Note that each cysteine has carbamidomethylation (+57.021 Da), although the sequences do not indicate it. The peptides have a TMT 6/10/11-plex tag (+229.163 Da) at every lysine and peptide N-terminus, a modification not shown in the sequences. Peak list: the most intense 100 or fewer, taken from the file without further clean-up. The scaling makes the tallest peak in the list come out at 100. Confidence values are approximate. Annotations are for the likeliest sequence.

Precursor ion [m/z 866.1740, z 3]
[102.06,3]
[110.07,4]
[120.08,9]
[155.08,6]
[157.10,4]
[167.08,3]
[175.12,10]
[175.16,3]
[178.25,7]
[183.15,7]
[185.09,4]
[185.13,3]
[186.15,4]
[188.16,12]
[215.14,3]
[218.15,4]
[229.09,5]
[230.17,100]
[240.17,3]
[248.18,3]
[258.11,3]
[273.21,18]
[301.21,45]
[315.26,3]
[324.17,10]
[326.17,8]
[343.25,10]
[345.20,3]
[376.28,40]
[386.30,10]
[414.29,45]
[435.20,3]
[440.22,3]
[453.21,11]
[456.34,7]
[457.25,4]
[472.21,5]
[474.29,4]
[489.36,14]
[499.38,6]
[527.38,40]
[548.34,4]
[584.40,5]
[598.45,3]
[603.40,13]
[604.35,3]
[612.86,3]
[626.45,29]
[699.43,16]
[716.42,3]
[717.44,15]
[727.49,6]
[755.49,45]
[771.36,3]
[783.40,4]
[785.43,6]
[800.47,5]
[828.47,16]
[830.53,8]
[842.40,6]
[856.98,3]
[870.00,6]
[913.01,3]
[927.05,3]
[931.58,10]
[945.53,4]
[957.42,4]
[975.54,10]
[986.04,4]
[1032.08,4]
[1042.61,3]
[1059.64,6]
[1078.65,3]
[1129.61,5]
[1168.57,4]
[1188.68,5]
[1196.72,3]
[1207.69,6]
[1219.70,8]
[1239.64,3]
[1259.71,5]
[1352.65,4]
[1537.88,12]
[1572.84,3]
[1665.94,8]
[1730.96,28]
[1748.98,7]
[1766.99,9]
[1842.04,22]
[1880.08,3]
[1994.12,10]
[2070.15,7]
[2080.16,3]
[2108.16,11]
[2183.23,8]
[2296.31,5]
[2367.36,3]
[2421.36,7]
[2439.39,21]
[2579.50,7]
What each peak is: 376.28 -> y1; 489.36 -> y2; 603.40 -> y3; 717.44 -> y4; 830.53 -> y5; 931.58 -> y6; 1059.64 -> y7; 1188.68 -> y8; 1259.71 -> y9; 1842.04 -> y14; 986.04 -> y15^2; 2070.15 -> y16; 2183.23 -> y17; 2296.31 -> y18; 301.21 -> b1; 414.29 -> b2; 527.38 -> b3; 626.45 -> b4; 755.49 -> b5; 548.34 -> b8^2; 612.86 -> b9^2; 1537.88 -> b12; 1665.94 -> b13; 1766.99 -> b14; 1880.08 -> b15; 1994.12 -> b16; 2108.16 -> b17; 1042.61 -> y7-NH3; 913.01 -> y14-NH3^2; 1078.65 -> b8-NH3; 1207.69 -> b9-NH3; 604.35 -> b9-NH3^2; 1748.98 -> b14-H2O; 273.21 -> a1; 386.30 -> a2; 499.38 -> a3; 598.45 -> a4; 727.49 -> a5; 2080.16 -> a17; 157.10 -> internal PS-CO; 167.08 -> internal PS-H2O; 185.09 -> internal PS; 185.13 -> internal LA; 215.14 -> internal TL; 229.09 -> internal NN; 258.11 -> internal EQ; 326.17 -> internal VEP; 102.06 -> imm. E; 230.17 -> tag ion
Candidates, best first:
- ALIVEPSRELAEQTLNNIK (99%)
Molecular formula: C109[13C]8H200N28[15N]2O35; Explained intensity: 66%; Bonds covered: 16 of 18; Protein match: ATP-dependent RNA helicase DDX1 (DDX1, Q92499); Organism: Homo sapiens; Observed mass: 2595.500 Da

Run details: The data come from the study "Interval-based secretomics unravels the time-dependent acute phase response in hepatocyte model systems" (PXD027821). Sample origin: Homo sapiens. Conditions of this sample: material: secretome (cell culture supernatant). The proteins were cleaved with trypsin. MS instrument: Q Exactive.